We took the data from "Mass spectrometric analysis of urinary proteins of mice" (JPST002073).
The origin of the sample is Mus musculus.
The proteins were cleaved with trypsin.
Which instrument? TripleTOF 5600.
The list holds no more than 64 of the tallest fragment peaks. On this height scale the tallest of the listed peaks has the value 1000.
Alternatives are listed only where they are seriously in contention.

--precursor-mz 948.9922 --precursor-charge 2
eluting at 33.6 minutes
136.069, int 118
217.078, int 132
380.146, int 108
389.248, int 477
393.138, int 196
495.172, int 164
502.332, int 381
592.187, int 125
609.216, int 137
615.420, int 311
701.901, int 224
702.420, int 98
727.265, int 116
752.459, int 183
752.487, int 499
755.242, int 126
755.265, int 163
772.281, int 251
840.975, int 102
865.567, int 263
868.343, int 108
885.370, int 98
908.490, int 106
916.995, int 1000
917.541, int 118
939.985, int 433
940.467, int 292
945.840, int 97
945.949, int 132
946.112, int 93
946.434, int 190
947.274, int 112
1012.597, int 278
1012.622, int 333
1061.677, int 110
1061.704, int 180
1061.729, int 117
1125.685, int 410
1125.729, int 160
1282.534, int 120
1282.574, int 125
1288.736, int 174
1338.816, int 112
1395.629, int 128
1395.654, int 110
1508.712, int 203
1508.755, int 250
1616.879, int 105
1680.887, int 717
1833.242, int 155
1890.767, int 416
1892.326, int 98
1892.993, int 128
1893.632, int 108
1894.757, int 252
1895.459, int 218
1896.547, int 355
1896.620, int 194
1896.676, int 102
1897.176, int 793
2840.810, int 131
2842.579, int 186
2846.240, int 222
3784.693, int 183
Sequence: TDYDNYIM[+15.9949]IHLINKK
Match confidence: 0.99
Mods: oxidation on M8; Calculated monoisotopic mass: 1895.9451 Da; Mass error: +13.0 ppm; Share of listed intensity explained: 46%; Cleavages seen: 11 of 14; Stretches of unproven order: T1-D2, N13-K15
Peak assignments:
  389.248 y3
  502.332 y4
  615.420 y5
  752.487 y6
  865.567 y7
  1012.597 y8
  1125.685 y9
  1288.736 y10
  701.901 y11²⁺
  1680.887 y13
  217.078 b2
  380.146 b3
  495.172 b4
  609.216 b5
  772.281 b6
  885.370 b7
  1282.534 b10
  1395.629 b11
  1508.712 b12
  1616.879 y13-CH4SO
  592.187 b5-NH3
  755.242 b6-NH3
  868.343 b7-NH3
  939.985 parent-H2O²⁺
  940.467 parent-NH3²⁺
  393.138 internal YDN